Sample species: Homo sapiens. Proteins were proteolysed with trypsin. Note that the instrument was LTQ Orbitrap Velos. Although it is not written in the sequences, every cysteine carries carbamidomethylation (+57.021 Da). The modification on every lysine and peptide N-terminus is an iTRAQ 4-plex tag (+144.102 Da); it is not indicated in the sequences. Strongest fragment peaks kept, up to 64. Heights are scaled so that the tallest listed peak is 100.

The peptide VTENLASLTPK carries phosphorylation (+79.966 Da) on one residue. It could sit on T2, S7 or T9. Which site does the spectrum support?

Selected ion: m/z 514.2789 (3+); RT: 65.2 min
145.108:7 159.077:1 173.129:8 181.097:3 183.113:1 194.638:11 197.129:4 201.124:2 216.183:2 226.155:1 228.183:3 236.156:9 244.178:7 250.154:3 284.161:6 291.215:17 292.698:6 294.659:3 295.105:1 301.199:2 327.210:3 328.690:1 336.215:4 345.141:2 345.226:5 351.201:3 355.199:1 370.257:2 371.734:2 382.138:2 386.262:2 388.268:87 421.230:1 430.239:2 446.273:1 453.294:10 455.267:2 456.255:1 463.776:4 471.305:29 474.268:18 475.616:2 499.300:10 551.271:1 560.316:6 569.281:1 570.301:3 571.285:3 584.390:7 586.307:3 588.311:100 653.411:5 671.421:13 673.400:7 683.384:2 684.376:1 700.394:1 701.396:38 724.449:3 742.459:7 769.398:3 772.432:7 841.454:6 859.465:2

Compatible with y3+ at 569.281 and b7+ at 859.465: T9. Not compatible: S7. With the modification on T9 there is a fit to b3+ at 474.268, b4+ at 588.311 and b5+ at 701.396; with it on T2 there is not. The site is T9, and the peptide is written VTENLASLT[Phospho]PK.

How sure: 0.99
Fragment assignments:
intact tag	145.108
AS internal	159.077
SL-CO internal	173.129
SL-H2O internal	183.113
y2++	194.638
SL internal	201.124
a1+	216.183
y3-H3PO4++	236.156
b1+	244.178
y1+	291.215
y4-H3PO4++	292.698
LT[Phospho] internal	295.105
y5-H3PO4++	336.215
TEN internal	345.141
b2+	345.226
y2-H2O+	370.257
y6-H3PO4++	371.734
SLT[Phospho] internal	382.138
y2+	388.268
a3+	446.273
b3-H2O+	456.255
y3-H3PO4+	471.305
b3+	474.268
y3-H2O+	551.271
a4+	560.316
y3+	569.281
b4-H2O+	570.301
b4-NH3+	571.285
y4-H3PO4+	584.390
b4+	588.311
y5-H3PO4+	671.421
a5+	673.400
b5-H2O+	683.384
b5-NH3+	684.376
b5+	701.396
y6-H3PO4+	742.459
y5+	769.398
b6+	772.432
b7-H2O+	841.454
b7+	859.465